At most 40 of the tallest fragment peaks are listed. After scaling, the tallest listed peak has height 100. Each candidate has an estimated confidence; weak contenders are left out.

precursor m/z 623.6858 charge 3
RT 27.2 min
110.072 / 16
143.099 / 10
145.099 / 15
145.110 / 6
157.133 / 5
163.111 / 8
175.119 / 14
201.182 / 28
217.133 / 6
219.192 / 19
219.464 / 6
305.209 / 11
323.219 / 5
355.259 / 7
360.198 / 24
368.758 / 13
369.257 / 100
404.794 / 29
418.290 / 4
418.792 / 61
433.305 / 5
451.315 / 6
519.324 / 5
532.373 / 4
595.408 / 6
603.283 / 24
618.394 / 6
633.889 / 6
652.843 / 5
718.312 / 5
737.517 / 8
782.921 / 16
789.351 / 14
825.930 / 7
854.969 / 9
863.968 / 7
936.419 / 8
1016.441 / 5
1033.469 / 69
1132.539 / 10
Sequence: (+304.21)-K(+304.21)VPFADQDNAR (prob. 99%)
Calculated monoisotopic mass: 1868.0366 Da
Precursor error: -0.5 ppm
Share of listed intensity explained: 57%
Bonds covered: 8 of 10
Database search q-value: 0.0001
Precursor neutral mass: 1868.036 Da
Annotation: {"175.119": "y1", "360.198": "y3", "369.257": "b1(2+)", "418.792": "b2(2+)", "603.283": "y5", "633.889": "b6(2+)", "718.312": "y6", "737.517": "b1", "789.351": "y7", "936.419": "y8", "1016.441": "y9-17", "1033.469": "y9", "1132.539": "y10"}

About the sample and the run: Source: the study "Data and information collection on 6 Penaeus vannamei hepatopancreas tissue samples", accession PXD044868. The specimen is from Penaeus vannamei. Recorded for this sample: material: hepatopancreas; treatment: white spot syndrome virus infection; time: 12 h post infection. The peptides result from digestion with trypsin. Instrument of acquisition: Q Exactive HF.